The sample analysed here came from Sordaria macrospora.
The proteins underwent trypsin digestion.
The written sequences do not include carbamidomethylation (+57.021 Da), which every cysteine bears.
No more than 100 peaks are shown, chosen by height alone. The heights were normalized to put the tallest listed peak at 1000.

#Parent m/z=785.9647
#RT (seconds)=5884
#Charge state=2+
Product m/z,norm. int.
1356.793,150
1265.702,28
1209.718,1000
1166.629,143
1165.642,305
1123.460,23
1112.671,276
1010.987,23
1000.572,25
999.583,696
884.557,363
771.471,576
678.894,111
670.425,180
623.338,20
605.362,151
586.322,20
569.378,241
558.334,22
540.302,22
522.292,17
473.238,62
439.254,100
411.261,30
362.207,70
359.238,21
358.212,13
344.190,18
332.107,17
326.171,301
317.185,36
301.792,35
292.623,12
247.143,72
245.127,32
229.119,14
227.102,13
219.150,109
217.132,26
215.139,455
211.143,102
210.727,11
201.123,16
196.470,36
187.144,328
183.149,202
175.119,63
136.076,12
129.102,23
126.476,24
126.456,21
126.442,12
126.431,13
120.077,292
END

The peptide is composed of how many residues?
14 residues.

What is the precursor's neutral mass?
Computed: 1569.915 Da. Method: (m/z − 1.00728) × 2.

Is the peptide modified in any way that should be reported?
Negative.

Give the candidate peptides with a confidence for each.
TLFPLDITTPLALR
Match probability: 99%
Also possible: none

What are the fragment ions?
175.119 = y1, 183.149 = int. PL-CO, 187.144 = a2, 201.123 = int. LD-CO, 211.143 = int. PL, 215.139 = b2, 217.132 = int. FP-CO, 229.119 = int. LD, 245.127 = int. FP, 326.171 = int. PLD, 358.212 = int. LFP, 359.238 = y3, 362.207 = b3, 439.254 = int. PLDI, 473.238 = int. FPLD, 540.302 = int. PLDIT, 569.378 = y5, 605.362 = y11^2, 670.425 = y6, 678.894 = y12^2, 771.471 = y7, 884.557 = y8, 999.583 = y9, 1112.671 = y10, 1209.718 = y11, 1265.702 = b12-H2O, 1356.793 = y12